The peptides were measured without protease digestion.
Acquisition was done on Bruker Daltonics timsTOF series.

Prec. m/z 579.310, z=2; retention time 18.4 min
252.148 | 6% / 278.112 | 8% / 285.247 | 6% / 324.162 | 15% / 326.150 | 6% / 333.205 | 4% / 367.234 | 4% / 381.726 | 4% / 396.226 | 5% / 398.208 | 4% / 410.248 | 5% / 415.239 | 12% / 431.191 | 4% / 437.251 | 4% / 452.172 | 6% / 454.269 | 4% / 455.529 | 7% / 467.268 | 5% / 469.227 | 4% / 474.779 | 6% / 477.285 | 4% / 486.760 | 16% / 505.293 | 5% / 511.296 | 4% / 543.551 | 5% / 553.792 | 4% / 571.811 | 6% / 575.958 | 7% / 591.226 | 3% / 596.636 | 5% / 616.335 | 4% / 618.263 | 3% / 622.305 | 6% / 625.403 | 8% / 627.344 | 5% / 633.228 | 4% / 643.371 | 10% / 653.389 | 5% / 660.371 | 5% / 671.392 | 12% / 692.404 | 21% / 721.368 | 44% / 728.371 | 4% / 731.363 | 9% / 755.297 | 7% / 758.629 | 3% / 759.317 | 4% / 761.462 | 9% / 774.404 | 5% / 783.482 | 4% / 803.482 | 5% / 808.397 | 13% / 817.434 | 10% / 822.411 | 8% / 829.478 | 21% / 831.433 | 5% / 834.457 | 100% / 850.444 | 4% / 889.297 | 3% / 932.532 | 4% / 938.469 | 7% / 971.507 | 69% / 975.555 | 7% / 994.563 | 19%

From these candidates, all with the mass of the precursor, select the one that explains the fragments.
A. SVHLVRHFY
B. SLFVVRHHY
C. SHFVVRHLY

Option: A; peptide: SVHLVRHFY. Matches among the b and y ions: 9 for A, 0 for B and 1 for C.

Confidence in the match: 0.99
Peak assignments:
b3 324.162
b7²⁺ 415.239
b4 437.251
y4 622.305
b6 692.404
y5 721.368
y6-NH3 817.434
b7 829.478
y6 834.457
y7 971.507